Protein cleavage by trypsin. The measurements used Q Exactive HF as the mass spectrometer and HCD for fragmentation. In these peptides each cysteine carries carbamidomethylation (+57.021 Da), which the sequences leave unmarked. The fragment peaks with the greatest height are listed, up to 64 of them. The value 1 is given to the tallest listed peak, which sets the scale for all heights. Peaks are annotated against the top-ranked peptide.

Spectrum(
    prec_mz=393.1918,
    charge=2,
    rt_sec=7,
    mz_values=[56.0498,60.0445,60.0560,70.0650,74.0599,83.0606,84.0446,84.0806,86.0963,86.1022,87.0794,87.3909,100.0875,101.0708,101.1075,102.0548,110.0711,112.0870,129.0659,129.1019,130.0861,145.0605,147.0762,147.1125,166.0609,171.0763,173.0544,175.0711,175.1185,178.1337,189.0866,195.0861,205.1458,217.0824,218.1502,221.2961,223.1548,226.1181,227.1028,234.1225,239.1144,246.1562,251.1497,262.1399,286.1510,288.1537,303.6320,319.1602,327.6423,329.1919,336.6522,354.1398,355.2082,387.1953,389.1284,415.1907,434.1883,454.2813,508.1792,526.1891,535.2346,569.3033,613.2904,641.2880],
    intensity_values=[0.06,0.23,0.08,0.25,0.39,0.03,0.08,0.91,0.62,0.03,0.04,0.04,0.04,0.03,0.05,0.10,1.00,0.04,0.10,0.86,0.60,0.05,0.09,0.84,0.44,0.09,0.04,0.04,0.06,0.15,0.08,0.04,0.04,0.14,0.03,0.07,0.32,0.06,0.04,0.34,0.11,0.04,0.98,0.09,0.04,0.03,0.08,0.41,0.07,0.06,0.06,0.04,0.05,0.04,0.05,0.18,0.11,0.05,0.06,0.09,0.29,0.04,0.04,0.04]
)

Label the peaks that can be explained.
- H immonium, 110.0711
- K-NH3 immonium, 84.0806
- y1-H2O, 129.1019
- y1, 147.1125
- y1-NH3, 130.0861
- a1, 74.0599
- b2, 217.0824
- a2, 189.0866
- y4, 454.2813
- y3, 355.2082
- K immonium, 101.1075
- y5, 569.3033
- y2, 218.1502

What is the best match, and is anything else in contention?
1. TDDVHAK (confidence 0.98)

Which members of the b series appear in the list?
b2.

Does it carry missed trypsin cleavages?
Count: 0.